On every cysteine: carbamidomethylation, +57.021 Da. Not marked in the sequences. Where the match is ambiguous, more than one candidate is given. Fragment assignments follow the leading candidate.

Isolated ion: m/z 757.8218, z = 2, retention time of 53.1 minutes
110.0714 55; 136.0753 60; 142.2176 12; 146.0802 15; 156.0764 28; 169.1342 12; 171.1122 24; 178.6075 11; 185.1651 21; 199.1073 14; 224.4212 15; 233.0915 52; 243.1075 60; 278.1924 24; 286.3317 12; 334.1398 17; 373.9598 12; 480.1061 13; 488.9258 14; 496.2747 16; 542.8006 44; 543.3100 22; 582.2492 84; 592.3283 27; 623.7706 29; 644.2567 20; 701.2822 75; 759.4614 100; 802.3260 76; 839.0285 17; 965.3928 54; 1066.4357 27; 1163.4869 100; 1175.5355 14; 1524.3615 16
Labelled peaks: {"156.0764": "y1", "243.1075": "y2", "644.2567": "y6", "701.2822": "y7", "802.3260": "y8", "965.3928": "y9", "1066.4357": "y10", "1163.4869": "y11", "582.2492": "y11++", "623.7706": "y12-H2O++", "233.0915": "b2-H2O", "334.1398": "b3-H2O", "171.1122": "internal TP-CO", "199.1073": "internal TP", "110.0714": "imm H", "136.0753": "imm Y"}
Candidate sequences:
1) YSTPTYTGGQSESH: very high
PTMs: none; Molecular formula: C64H91N17O26; Calculated mass: 1513.6321 Da; Bond coverage: 8 of 13; Stretches of unproven order: Y1-T3, G9-E12

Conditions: The sample originates from Homo sapiens. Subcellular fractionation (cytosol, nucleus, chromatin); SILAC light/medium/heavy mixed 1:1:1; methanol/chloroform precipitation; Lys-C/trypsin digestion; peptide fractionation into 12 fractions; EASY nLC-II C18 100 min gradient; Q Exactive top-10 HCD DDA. These are HCD spectra.